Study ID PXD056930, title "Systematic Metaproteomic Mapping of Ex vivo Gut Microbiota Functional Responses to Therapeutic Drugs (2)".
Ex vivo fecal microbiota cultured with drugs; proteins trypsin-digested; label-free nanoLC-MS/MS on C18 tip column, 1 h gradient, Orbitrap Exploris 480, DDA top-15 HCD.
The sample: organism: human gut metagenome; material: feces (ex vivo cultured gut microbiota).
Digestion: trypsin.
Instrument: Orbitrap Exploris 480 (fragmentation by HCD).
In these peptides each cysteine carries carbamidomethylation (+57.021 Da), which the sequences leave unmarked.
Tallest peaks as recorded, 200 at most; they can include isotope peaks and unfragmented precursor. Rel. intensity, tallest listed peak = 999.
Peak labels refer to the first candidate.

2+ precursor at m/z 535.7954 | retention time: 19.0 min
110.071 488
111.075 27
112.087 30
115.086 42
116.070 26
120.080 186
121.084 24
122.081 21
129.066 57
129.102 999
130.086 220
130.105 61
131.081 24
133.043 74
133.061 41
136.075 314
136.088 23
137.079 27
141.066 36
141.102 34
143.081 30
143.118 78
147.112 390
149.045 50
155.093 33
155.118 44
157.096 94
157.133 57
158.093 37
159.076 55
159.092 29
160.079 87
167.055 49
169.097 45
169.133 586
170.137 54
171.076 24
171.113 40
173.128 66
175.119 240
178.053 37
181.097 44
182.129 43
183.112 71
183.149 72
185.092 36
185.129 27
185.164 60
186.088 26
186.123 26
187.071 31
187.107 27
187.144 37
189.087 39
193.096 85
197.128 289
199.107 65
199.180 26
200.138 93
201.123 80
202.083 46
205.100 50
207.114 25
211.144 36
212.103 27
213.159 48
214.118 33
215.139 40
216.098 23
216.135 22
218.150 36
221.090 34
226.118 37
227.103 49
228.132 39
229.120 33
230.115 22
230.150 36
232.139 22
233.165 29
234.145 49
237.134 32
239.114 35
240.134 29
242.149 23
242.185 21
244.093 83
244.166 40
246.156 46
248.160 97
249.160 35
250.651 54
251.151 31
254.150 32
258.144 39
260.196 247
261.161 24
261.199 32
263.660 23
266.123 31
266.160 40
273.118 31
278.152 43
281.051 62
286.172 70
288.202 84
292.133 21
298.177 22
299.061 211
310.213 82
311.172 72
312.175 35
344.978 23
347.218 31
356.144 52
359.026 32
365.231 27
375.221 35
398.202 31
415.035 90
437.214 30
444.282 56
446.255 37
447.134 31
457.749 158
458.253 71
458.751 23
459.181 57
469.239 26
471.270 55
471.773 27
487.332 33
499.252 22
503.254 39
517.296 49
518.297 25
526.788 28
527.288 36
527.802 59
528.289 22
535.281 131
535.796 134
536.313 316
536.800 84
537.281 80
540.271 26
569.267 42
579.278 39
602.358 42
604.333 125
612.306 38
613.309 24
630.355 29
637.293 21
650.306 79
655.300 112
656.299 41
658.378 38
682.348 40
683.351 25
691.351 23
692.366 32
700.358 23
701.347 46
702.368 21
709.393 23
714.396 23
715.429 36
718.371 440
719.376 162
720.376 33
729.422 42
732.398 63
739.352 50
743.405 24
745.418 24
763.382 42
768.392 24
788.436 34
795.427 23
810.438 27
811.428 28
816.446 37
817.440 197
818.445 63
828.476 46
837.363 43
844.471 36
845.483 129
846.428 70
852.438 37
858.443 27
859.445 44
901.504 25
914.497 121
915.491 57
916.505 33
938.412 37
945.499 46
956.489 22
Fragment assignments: 147.112 y1+ +K, 260.196 y2+ +L, 375.221 y3+ +D, 446.255 y4+ +A, 517.296 y5+ +A, 604.333 y6+ +S, 718.371 y7+ +N, 817.440 y8+ +V, 914.497 y9+ +P, 457.749 y9++, 157.096 b2+ +GV, 254.150 b3+ +P, 130.086 y1-NH3+, 242.185 y2-H2O+, 700.358 y7-H2O+, 701.347 y7-NH3+, 129.102 a2+, 526.788 p-H2O++, 535.796 p++, 273.118 int(NSA), 311.172 int(PVN), 398.202 int(PVNS), 469.239 int(PVNSA), 130.105 a2+ M+1, 261.199 y2+ M+1, 312.175 int(PVN) M+1, 458.253 y9++ M+1, 458.751 y9++ M+2, 518.297 y5+ M+1, 527.288 p-H2O++ M+1, 719.376 y7+ M+1, 720.376 y7+ M+2, 818.445 y8+ M+1
Suggested sequence: GVPVNSAADLK, probability 99%
Theoretical neutral mass: 1069.5768 Da; Share of listed intensity explained: 30%; Backbone bonds with an ion: 9 of 10; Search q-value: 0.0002; Residues the ladder does not order: G1-V2
Likely co-fragmented peptide: HKVYACEVTHQGLSSPVTK (4+, m/z 536.02): 248.160 y2+, 266.160 b2+, 365.231 b3+, 444.282 y4+, 528.289 b4+, 916.505 y9+